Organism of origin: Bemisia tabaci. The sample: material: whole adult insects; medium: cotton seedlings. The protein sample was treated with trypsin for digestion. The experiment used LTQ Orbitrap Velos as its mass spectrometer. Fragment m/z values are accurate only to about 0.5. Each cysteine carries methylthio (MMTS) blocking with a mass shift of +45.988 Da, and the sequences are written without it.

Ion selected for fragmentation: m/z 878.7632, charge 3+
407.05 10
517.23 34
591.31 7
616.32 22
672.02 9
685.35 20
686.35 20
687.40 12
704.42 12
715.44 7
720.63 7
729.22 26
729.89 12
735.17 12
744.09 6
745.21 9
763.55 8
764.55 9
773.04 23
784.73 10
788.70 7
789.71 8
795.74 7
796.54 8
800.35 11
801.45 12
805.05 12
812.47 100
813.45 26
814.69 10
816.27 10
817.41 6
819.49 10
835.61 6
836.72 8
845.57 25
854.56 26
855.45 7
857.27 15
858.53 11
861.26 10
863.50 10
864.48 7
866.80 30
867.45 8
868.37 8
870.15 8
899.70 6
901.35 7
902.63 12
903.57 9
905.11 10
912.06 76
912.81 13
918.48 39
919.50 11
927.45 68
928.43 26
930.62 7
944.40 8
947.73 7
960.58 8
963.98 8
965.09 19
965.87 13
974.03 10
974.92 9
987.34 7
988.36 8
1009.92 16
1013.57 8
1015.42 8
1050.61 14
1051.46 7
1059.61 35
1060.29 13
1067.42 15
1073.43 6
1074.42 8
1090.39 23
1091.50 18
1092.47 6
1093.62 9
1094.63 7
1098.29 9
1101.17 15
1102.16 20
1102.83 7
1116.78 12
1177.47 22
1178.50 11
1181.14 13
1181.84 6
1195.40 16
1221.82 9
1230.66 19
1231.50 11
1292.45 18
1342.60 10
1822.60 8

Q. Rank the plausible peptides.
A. LHIVQLDVCQFDSYDPVVNEVR
Match probability: 99%

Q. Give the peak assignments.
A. 517.23 = y(4); 591.31 = b(5); 616.32 = y(5); 672.02 = b(11) 2+; 686.35 = b(6)-H2O; 704.42 = b(6); 715.44 = y(6); 729.22 = b(12) 2+; 773.04 = b(13) 2+; 784.73 = y(13) 2+; 801.45 = b(7)-H2O; 812.47 = y(7); 813.45 = y(7) 13C; 819.49 = b(7); 845.57 = b(14)-H2O 2+; 854.56 = b(14) 2+; 901.35 = b(8)-NH3; 912.06 = b(15) 2+; 918.48 = b(8); 919.50 = b(8) 13C; 927.45 = y(8); 928.43 = y(8) 13C; 960.58 = b(16) 2+; 1009.92 = b(17) 2+; 1013.57 = y(17)-H2O 2+; 1050.61 = b(18)-H2O 2+ or b(9)-NH3; 1059.61 = b(18) 2+; 1067.42 = b(9); 1073.43 = y(9)-NH3; 1090.39 = y(9); 1091.50 = y(9) 13C; 1116.78 = b(19) 2+; 1177.47 = y(10); 1178.50 = y(10) 13C; 1181.14 = b(20) 2+; 1195.40 = b(10); 1230.66 = b(21) 2+; 1292.45 = y(11); 1342.60 = b(11); 1822.60 = b(15)

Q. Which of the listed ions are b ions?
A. b5, b6, b7, b8, b9, b10, b11, b12, b13, b14, b15, b16, b17, b18, b19, b20 and b21.